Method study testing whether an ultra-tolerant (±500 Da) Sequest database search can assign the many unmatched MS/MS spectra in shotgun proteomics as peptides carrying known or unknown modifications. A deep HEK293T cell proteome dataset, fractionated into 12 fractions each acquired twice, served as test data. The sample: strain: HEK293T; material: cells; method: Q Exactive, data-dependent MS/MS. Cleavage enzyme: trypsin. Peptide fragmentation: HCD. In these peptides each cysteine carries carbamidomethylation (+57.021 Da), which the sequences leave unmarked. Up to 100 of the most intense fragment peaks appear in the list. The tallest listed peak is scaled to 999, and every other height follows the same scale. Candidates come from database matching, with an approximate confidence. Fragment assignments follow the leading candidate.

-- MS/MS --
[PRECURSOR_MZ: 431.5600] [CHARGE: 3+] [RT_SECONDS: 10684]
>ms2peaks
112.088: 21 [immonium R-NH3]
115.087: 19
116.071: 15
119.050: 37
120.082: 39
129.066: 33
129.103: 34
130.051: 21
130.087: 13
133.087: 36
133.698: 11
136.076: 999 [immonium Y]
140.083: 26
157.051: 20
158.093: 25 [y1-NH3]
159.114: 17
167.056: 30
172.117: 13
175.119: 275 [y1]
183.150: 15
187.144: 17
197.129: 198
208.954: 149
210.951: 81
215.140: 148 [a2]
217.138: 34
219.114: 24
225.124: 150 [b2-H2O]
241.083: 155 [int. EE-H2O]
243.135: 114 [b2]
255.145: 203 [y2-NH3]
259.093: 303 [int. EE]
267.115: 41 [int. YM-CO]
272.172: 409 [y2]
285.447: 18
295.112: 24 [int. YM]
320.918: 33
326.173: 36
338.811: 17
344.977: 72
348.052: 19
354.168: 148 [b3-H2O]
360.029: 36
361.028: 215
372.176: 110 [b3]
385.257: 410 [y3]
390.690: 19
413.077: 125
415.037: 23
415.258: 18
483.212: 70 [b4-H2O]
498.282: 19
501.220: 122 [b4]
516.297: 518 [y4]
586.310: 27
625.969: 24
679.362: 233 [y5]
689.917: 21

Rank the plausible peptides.
* ELEEIYMLPR - good

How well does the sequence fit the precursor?
The calculated m/z equals 431.5567; accordingly, the error equals +7.7 ppm.

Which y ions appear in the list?
y1, y2, y3, y4 and y5.

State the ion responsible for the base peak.
m/z: 136.076 | Ion: immonium Y | Description: the immonium ion of tyrosine